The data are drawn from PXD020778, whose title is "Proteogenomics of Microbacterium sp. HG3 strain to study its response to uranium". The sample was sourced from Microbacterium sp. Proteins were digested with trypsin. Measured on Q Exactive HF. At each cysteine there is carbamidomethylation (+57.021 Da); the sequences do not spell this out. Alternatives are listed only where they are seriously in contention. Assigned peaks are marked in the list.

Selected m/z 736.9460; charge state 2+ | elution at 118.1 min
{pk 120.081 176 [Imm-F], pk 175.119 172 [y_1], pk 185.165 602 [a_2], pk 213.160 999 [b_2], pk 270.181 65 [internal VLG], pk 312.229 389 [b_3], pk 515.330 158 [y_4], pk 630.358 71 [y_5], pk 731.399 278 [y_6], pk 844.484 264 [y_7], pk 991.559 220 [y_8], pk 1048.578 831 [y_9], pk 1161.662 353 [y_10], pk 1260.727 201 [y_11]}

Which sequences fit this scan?
1) LVVLGFLTDIVQR [99%]

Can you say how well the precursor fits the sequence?
We calculate m/z 736.9454, so the error is +0.8 ppm.

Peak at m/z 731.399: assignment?
m/z 731.399 corresponds to y_6, i.e. the last 6 residues (TDIVQR), charge 1+.

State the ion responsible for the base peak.
m/z 213.160 is assigned as b_2, that is, the first 2 residues (LV), charge 1+.

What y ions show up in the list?
y1, y4, y5, y6, y7, y8, y9, y10 and y11.